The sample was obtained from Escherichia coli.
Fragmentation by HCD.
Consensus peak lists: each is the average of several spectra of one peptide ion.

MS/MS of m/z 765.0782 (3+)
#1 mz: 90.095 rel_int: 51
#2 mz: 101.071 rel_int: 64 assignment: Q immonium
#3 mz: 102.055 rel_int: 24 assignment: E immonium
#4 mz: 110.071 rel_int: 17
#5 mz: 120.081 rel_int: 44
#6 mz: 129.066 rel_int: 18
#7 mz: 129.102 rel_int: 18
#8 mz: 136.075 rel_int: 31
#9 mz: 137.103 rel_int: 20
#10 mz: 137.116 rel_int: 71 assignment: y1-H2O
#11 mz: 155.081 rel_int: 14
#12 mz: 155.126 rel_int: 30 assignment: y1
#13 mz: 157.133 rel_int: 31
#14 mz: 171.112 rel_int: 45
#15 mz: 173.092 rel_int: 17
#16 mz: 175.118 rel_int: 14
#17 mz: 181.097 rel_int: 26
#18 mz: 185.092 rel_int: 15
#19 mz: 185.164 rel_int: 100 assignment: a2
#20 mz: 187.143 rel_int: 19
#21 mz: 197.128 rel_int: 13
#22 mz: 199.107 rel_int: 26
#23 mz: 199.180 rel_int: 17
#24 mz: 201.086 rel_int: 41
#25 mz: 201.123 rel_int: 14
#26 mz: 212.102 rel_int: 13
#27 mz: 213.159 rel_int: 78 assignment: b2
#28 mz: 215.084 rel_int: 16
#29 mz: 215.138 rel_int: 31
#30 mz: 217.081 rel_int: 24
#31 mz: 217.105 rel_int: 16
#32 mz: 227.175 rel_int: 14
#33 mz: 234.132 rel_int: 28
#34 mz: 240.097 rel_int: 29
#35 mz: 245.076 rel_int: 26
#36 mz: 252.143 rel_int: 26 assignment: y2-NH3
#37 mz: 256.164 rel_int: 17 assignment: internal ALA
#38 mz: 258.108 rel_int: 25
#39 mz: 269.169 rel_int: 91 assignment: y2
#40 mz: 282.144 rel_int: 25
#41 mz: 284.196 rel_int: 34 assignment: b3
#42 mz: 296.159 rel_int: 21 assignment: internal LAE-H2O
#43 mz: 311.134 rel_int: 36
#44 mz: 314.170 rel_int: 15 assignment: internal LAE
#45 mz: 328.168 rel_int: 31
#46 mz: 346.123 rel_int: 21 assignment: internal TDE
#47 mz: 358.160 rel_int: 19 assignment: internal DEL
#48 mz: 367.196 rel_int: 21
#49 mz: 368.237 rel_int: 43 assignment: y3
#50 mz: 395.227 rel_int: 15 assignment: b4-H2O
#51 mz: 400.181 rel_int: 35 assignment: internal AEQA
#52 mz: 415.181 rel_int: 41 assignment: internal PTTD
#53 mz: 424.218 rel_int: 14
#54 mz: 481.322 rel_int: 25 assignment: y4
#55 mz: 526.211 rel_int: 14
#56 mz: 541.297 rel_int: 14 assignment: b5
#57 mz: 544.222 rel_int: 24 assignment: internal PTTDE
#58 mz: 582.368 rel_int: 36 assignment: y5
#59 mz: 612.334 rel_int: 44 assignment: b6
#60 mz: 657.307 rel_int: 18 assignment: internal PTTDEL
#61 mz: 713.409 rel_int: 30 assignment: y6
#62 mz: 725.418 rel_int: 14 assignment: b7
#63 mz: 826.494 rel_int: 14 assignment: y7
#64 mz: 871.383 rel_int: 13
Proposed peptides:
1) VLAEQALAQPTTDELMTLVNK(+8) | 0.99
PTMs: a heavy SILAC label on K21
Chemical formula: C93[13C]6H169N23[15N]2O34S
Bond coverage: 12 of 20
Protein match: Phosphoenolpyruvate-protein phosphotransferase (ptsI, P08839)
Position in protein: 547-567
Protein's organism: Escherichia coli